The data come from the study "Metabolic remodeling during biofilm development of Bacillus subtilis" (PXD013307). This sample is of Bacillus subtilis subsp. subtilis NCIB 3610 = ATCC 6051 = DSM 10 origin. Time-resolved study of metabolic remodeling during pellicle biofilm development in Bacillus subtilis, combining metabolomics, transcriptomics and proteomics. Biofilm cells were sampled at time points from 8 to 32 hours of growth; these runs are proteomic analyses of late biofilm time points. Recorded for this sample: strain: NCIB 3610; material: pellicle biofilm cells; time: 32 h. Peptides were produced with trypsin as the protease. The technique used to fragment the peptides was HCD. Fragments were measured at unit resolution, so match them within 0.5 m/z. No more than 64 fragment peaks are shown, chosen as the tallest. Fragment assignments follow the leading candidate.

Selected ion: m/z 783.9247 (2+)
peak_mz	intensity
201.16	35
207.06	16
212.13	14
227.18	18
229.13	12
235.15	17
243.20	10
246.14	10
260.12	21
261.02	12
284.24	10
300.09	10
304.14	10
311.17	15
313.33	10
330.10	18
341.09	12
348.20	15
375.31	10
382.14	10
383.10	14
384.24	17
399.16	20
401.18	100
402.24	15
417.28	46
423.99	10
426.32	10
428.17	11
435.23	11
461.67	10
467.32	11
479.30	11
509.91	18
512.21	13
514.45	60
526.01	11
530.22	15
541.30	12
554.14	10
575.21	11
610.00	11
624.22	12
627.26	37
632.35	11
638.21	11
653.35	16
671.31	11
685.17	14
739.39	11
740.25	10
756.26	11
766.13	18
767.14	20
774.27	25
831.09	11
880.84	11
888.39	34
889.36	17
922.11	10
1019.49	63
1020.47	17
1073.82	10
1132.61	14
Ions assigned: 304.14 -> y2, 401.18 -> y3, 514.45 -> y4, 627.26 -> y5, 774.27 -> y6, 888.39 -> y7, 1019.49 -> y8, 1132.61 -> y9, 201.16 -> b2, 348.20 -> b3, 435.23 -> b4, 384.24 -> y3-NH3, 330.10 -> b3-H2O, 417.28 -> b4-H2O, 530.22 -> b5-H2O, 402.24 -> y3 isotope, 889.36 -> y7 isotope, 1020.47 -> y8 isotope
Match: SIFSIMNFLLPER (confidence 99%)
Mods: none
Molecular formula: C73H115N17O19S
Monoisotopic mass: 1565.8276 Da
Explained intensity: 49%
Bonds covered: 10 of 12
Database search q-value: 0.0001
Source protein: Phosphoenolpyruvate carboxykinase (ATP) (pckA, P54418)
Protein's organism: Bacillus subtilis
Precursor neutral mass: 1565.835 Da